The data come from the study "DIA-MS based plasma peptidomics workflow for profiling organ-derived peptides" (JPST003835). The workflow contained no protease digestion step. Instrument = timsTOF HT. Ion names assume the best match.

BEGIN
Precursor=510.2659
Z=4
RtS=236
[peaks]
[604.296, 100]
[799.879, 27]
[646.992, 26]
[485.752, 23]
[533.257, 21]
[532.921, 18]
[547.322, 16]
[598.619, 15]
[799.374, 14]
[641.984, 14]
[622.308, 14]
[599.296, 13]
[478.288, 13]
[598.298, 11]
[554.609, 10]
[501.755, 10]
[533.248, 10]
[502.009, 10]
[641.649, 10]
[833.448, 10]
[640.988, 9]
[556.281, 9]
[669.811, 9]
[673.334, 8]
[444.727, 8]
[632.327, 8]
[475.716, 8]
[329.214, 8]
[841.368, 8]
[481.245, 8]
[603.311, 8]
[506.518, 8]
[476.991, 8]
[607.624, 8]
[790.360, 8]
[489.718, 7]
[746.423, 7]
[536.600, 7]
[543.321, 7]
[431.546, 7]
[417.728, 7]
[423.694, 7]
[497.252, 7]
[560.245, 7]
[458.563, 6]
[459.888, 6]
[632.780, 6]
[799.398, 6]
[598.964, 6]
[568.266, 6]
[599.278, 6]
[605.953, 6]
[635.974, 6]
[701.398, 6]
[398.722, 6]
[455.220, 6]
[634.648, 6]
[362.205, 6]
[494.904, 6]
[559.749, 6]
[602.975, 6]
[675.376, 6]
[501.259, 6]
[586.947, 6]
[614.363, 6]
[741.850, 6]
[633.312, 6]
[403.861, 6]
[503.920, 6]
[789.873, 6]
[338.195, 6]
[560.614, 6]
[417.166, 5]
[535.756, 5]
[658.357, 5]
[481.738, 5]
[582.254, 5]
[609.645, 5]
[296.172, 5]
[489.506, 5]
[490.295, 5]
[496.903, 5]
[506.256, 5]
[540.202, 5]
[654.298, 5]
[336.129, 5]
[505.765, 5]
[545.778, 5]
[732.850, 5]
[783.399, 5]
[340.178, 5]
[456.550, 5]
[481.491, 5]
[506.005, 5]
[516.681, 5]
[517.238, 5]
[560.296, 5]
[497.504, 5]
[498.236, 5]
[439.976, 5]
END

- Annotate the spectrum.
  b3 (329.214) | y6^2+ (338.195) | y3 (362.205) | b12^3+ (431.546) | b13^3+ (455.220) | y9^2+ (485.752) | y4 (490.295) | precursor-18^4+ (505.765) | precursor-17^4+ (506.005) | precursor-17^4+ M+1 (506.256) | y15^3+ (532.921) | y15^3+ M+1 (533.257) | y5 (547.322) | b11^2+ (603.311) | y17^3+ (604.296) | y12^2+ (622.308) | y18^3+ (646.992) | y6-17 (658.357) | b13-18^2+ (673.334) | y6 (675.376) | y7 (746.423) | y15-18^2+ (789.873) | y15-17^2+ (790.360) | y8 (833.448)

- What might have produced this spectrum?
  VKTISHESGEHSAQGKTKN
Estimated confidence: very high
Close rivals: none close

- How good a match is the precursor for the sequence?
  The m/z should be 510.2633 in theory, so the error is +5.2 ppm.

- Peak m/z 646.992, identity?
  At m/z 646.992 the ion is y18^3+, which denotes the last 18 residues (KTISHESGEHSAQGKTKN), charge 3+.

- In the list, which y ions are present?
  y3, y4, y5, y6, y7, y8, y9, y12, y15, y17 and y18.